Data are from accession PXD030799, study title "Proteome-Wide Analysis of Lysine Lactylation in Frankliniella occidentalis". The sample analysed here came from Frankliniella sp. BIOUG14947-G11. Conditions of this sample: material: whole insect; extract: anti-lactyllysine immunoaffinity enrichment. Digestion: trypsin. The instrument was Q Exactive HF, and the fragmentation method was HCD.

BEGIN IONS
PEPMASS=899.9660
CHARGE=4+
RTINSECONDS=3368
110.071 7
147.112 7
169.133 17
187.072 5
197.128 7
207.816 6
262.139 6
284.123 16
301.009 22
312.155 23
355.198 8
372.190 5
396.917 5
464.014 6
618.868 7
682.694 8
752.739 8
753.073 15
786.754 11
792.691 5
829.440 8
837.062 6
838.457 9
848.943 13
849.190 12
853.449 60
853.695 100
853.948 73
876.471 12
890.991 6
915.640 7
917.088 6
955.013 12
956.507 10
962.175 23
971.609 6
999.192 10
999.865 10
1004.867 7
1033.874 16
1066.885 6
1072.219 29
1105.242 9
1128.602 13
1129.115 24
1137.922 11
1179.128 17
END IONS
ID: DAPVDSQGK(+72.02)NGVTPLHVASHYDHQSVALLLLDK, probability 85% or other, probability 15%
Modifications: lactylation on K9
Molecular formula: C158H250N44O52
Cleavages seen: 16 of 32
From protein: Uncharacterized protein LOC113210314 isoform X1 (LOC113210314, A0A9C6U6A1)
Observed mass: 3595.835 Da
Order not fixed by the main ion series: D1-A2, G8-K9, G11-V12, P14-L15, V17-D22, H23-Q24, S25-L31
Assignments: 110.071 immonium H, 147.112 y1, 187.072 b2, 262.139 y2, 284.123 b3, 312.155 int PVD, 355.198 int GVTP, 372.190 int GK(+72.02)N, 618.868 y11++, 682.694 y18+++, 752.739 y20+++, 753.073 y20+++ iso1, 838.457 y23+++, 853.449 y31++++, 853.695 y31++++ iso1, 853.948 y31++++ iso2, 876.471 y24+++, 955.013 y17++, 962.175 y26+++, 971.609 y9, 1004.867 y27+++, 1033.874 y28+++, 1072.219 y29+++, 1105.242 y30+++, 1128.602 y20++, 1179.128 y21++